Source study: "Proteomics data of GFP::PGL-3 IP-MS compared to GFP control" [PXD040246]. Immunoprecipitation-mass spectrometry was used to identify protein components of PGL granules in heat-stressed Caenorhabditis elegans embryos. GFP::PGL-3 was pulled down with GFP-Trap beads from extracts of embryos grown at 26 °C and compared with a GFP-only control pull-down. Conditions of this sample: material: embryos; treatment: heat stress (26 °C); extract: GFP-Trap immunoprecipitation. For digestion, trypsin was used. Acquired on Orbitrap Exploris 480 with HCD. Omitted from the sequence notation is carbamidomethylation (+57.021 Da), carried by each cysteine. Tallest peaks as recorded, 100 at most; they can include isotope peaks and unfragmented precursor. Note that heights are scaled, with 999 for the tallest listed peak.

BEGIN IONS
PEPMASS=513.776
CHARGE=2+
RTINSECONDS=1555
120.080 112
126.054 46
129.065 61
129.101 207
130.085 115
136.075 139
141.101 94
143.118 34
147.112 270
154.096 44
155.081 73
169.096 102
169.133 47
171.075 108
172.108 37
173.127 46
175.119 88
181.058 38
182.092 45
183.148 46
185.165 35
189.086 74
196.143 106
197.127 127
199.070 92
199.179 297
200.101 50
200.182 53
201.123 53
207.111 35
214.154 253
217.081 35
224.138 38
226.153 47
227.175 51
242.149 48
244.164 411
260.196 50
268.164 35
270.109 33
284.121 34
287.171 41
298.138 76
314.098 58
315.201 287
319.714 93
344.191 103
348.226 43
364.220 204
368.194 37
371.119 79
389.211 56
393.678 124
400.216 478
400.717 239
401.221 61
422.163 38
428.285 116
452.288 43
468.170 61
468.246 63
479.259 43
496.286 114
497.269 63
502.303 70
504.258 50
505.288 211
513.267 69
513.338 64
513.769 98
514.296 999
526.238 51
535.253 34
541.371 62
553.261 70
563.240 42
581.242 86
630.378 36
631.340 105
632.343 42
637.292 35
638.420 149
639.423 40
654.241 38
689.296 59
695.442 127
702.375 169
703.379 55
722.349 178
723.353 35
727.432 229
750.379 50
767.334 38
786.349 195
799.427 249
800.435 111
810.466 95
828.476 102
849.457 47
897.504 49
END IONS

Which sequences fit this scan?
ESDGPLLAPK (confident)

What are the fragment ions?
147.112 [y1] | 244.164 [y2] | 315.201 [y3] | 428.285 [y4] | 541.371 [y5] | 638.420 [y6] | 319.714 [y6 2+] | 695.442 [y7] | 348.226 [y7 2+] | 810.466 [y8] | 897.504 [y9] | 217.081 [b2] | 129.101 [y1-H2O] | 130.085 [y1-NH3] | 226.153 [y2-H2O] | 199.070 [b2-H2O] | 314.098 [b3-H2O] | 371.119 [b4-H2O] | 468.170 [b5-H2O] | 189.086 [a2] | 268.164 [GPL internal] | 270.109 [DGP internal] | 639.423 [y6 iso1]

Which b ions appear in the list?
b2.

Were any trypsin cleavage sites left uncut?
Zero.